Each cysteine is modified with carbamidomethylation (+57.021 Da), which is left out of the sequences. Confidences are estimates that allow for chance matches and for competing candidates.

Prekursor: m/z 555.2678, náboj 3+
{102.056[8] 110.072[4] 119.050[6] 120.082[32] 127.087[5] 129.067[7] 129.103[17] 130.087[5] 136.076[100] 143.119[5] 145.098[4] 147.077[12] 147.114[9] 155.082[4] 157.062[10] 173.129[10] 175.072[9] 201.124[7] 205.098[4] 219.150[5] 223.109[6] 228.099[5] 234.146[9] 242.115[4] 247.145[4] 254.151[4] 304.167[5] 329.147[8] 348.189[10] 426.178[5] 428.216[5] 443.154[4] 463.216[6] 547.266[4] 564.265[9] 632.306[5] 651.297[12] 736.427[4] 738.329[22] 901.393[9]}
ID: SSATVFGLYSSTDNSK
Certainty: 99%
Precursor error: +4.7 ppm
Backbone bonds with an ion: 9 of 15
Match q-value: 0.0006
Neutral mass: 1662.782 Da
Peak identities:
m/z 120.082: immonium F
m/z 129.103: y1-H2O
m/z 130.087: y1-NH3
m/z 136.076: immonium Y
m/z 147.077: a2
m/z 147.114: y1
m/z 157.062: b2-H2O
m/z 173.129: internal TV-CO
m/z 175.072: b2
m/z 201.124: internal TV
m/z 205.098: internal FG
m/z 219.150: internal VF-CO
m/z 223.109: y4-H2O(2+)
m/z 228.099: b3-H2O
m/z 234.146: y2
m/z 247.145: internal VF
m/z 304.167: internal VFG
m/z 329.147: b4-H2O
m/z 348.189: y3
m/z 428.216: b5-H2O
m/z 463.216: y4
m/z 564.265: y5
m/z 632.306: b7-H2O
m/z 651.297: y6
m/z 738.329: y7
m/z 901.393: y8

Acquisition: The sample was prepared from Equus caballus. Conditions of this sample: material: synovial fluid; extract: ProteoMiner depleted. Digested with trypsin. Acquired on Q Exactive.